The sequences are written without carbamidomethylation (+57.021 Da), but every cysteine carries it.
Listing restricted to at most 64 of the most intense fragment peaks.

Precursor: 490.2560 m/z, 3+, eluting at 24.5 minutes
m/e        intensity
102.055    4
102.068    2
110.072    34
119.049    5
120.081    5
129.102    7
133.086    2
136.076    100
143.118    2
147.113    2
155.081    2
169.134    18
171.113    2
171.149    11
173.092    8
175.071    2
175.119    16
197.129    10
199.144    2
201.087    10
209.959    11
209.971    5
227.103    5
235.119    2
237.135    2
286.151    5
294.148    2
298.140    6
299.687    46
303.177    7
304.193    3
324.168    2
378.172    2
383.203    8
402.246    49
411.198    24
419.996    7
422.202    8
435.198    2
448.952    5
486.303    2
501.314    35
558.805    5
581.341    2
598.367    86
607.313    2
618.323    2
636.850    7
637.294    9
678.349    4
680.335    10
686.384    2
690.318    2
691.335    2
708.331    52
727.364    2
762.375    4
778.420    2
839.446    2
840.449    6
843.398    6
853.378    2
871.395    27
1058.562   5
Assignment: SSVHPEAYPVVQR 99%
Chemical formula: C65H101N19O20 | Precursor error: -0.6 ppm | Backbone bonds with an ion: 9 of 12 | Protein match: Transcriptional accessory protein (tex, Q0KBQ7) | Order not shown by the fragments: V3-H4, P5-E6
Labelled peaks:
136.08 imm Y
598.37 y5
708.33 b7
402.25 y3
299.69 y5(2+)
501.31 y4
110.07 imm H
871.40 b8
411.20 b4
169.13 int. PV-CO
175.12 y1
171.15 int. VV-CO
201.09 int. EA
197.13 int. PV
680.34 a7
637.29 b6
173.09 int. EA-CO
383.20 a4
303.18 y2
298.14 int. PEA
843.40 a8
227.10 int. PE
286.15 y2-NH3
1058.56 y9
102.06 imm E
690.32 b7-H2O
175.07 b2
199.14 int. VV
435.20 int. HPEA
324.17 int. SVH
235.12 int. HP
581.34 y5-NH3
853.38 b8-H2O
237.14 int. VH

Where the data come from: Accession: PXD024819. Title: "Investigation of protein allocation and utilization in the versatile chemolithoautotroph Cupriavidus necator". Derived from Cupriavidus necator H16. Recorded for this sample: strain: H16 (DSM 428); genome: GCA_000009285.2; material: whole cells; setting: chemostat steady state; medium: minimal medium, ammonium limitation (fructose carbon source); dilution rate: 0.20 per hour. Proteins were digested with trypsin. Instrument and fragmentation method: Q Exactive HF, HCD.